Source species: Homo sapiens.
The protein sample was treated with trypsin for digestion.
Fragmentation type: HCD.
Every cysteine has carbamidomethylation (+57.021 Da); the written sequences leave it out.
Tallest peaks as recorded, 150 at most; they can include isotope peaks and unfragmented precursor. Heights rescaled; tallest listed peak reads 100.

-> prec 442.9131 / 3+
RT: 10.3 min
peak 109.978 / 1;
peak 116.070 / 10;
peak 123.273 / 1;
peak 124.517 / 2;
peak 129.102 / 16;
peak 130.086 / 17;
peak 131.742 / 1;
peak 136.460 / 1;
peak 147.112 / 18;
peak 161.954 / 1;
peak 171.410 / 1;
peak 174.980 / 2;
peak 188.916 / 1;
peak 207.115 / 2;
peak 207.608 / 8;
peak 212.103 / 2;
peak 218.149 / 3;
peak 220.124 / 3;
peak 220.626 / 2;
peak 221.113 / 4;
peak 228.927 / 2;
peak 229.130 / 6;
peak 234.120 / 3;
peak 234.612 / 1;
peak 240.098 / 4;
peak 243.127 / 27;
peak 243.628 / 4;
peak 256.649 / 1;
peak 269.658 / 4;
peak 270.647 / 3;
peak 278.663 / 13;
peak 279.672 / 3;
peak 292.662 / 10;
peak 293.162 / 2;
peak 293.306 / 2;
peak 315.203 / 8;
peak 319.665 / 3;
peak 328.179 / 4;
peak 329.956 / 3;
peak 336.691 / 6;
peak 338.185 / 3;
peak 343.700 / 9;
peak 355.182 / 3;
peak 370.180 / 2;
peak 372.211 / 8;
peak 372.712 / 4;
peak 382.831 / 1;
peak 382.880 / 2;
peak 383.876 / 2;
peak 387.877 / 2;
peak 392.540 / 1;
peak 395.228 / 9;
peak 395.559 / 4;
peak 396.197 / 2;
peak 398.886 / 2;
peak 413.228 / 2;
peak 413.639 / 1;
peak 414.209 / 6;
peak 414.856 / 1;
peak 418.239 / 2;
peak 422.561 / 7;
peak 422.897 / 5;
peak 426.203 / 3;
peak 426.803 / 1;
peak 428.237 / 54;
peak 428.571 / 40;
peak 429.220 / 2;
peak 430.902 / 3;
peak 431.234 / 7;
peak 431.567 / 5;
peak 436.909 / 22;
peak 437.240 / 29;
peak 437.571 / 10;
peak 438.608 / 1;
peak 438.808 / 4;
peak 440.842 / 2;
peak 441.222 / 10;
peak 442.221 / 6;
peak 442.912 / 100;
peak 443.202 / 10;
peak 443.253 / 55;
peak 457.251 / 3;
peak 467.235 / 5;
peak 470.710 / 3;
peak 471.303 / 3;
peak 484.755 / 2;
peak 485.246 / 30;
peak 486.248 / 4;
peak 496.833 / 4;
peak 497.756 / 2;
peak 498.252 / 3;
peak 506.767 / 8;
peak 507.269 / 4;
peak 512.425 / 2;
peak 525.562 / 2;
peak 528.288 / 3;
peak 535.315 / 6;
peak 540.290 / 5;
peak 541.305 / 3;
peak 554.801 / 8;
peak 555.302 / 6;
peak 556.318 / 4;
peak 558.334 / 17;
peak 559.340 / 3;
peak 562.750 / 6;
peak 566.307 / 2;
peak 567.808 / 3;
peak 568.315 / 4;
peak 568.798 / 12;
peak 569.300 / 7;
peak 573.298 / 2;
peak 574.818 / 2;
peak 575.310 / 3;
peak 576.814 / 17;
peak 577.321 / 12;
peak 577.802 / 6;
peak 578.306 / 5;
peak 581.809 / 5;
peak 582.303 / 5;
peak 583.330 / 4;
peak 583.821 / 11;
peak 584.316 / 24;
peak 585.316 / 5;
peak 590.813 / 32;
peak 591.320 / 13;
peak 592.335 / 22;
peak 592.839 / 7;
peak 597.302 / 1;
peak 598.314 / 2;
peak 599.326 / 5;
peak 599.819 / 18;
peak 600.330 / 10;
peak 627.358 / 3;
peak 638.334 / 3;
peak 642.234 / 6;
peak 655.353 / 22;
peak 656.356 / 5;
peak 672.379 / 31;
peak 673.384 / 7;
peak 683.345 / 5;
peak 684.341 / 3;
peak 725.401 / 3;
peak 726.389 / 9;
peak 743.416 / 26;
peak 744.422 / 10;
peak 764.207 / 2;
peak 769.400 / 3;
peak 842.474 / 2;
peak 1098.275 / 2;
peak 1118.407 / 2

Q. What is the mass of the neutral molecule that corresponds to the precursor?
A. Mass (neutral) 1325.717 Da, computed as (m/z − 1.00728) × 3.

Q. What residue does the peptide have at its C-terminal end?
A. K, lysine.

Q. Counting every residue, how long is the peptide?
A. Peptide length = 12 residues.

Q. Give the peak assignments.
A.
116.070,a1
129.102,y1-H2O
130.086,y1-NH3
147.112,y1
207.608,b3 2+
218.149,y2
234.120,b4-H2O 2+
234.612,b4-NH3 2+
240.098,b2-H2O
243.127,b4 2+
243.628,b4 2+ isotope
279.672,y5 2+
292.662,b5 2+
293.162,b5 2+ isotope
315.203,y3
319.665,b6-NH3 2+
328.179,b6 2+
336.691,y6 2+
372.211,y7 2+
372.712,y7 2+ isotope
395.228,y11 3+
395.559,y11 3+ isotope
396.197,b3-H2O
413.228,y8-NH3 2+
414.209,b3
429.220,int ANSR
436.909,parent-H2O 3+
437.240,parent-NH3 3+
437.571,parent-NH3 3+ isotope
442.912,parent 3+
457.251,a4
467.235,b4-H2O
471.303,y4
485.246,b4
486.248,b4 isotope
497.756,b9-H2O 2+
498.252,b9-NH3 2+
506.767,b9 2+
507.269,b9 2+ isotope
535.315,y10 2+
541.305,y5-NH3
556.318,a5
558.334,y5
559.340,y5 isotope
566.307,b5-H2O
581.809,b11-H2O 2+
582.303,b11-NH3 2+
583.330,y11-H2O 2+
583.821,y11-NH3 2+
584.316,b5
585.316,b5 isotope
590.813,b11 2+
591.320,b11 2+ isotope
592.335,y11 2+
592.839,y11 2+ isotope
627.358,a6
655.353,b6
656.356,b6 isotope
672.379,y6
673.384,y6 isotope
725.401,y7-H2O
726.389,y7-NH3
743.416,y7
744.422,y7 isotope
769.400,b7
842.474,y8

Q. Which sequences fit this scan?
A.
1. (+42.01)-TNRAVANSRPAK (0.99)